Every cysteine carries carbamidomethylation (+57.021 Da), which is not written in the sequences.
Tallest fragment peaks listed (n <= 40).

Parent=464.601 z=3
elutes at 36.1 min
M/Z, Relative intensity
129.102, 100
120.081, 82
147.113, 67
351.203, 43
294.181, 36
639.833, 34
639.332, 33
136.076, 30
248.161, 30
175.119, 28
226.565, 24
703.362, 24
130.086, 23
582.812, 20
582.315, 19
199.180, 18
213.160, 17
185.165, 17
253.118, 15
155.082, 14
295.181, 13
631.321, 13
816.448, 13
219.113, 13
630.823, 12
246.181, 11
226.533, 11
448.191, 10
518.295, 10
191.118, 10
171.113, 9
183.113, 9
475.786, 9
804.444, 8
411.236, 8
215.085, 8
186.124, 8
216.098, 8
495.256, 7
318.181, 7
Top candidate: QALEAFLKKDTK - 90%
PTMs: none; Chemical formula: C63H106N16O19; Intensity explained: 38%; Protein: Family 4 glycosyl hydrolase, alpha-galactosidase/6-phospho-beta-glucosidase (Ferpe_1714, H9UE27); Protein positions: 422-433; Measured neutral mass: 1390.781 Da; Residues the ladder does not order: Q1-E4, A5-D10
Peak labels: 129.10 -> y1-H2O; 120.08 -> imm F; 147.11 -> y1; 248.16 -> y2; 130.09 -> y1-NH3; 295.18 -> b3-H2O; 475.79 -> y8++; 495.26 -> b5-H2O

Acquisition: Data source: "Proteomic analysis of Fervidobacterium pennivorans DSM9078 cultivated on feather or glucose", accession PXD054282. Material from Fervidobacterium pennivorans DSM 9078 was analysed. Sample details: strain: DSM 9078; genome: CP003260. Proteins were subjected to digestion with trypsin. Instrument = Orbitrap Exploris 480.